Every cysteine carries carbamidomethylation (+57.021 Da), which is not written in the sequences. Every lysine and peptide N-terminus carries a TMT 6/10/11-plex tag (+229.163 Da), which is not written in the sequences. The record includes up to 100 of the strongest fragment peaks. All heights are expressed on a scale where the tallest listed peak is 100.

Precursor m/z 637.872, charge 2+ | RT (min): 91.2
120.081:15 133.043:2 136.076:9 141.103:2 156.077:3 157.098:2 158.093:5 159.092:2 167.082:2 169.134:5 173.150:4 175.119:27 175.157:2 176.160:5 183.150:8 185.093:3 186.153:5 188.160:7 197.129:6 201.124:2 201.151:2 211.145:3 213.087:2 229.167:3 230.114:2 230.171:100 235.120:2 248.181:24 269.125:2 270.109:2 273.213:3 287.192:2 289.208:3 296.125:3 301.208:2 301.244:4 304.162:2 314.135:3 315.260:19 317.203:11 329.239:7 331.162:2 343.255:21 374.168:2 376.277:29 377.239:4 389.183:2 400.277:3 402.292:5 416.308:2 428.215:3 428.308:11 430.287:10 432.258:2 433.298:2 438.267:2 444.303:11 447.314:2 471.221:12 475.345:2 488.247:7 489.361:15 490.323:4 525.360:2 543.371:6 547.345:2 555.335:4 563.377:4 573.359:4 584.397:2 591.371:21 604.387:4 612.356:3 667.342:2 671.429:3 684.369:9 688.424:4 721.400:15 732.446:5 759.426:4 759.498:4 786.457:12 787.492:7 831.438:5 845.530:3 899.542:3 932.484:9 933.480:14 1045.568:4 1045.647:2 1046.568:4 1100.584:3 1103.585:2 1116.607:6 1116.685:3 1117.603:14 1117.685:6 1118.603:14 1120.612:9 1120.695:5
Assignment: LTFPVPSER
Probability: 99%
Elemental formula: C56[13C]4H96N13[15N]O16
Theoretical neutral mass: 1273.7233 Da
Matched intensity: 43%
Bond coverage: 7 of 8
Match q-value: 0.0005
Protein's organism: Mus musculus
Order not shown by the fragments: P6-S7
Peaks accounted for: 120.081 = F immonium, 158.093 = y_1-NH3, 175.119 = y_1, 230.171 = cleaved tag, 296.125 = int(PSE-H2O), 304.162 = y_2, 314.135 = int(PSE), 315.260 = a_1, 343.255 = b_1, 374.168 = y_3-NH3, 416.308 = a_2, 444.303 = b_2, 471.221 = y_4-NH3, 488.247 = y_4, 563.377 = a_3, 573.359 = b_3-H2O, 591.371 = b_3, 667.342 = y_6-NH3, 684.369 = y_6, 688.424 = b_4, 759.498 = a_5, 787.492 = b_5, 831.438 = y_7, 932.484 = y_8

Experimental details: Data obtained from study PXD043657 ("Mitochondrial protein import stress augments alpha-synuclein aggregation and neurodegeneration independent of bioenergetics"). Sampled organism(s): Mus musculus. Recorded for this sample: material: spinal cord, Triton X-100 insoluble fraction; extract: 0.5% Triton X-100 insoluble fraction. Protease for the digest: trypsin. For these measurements the instrument was Orbitrap Fusion Lumos.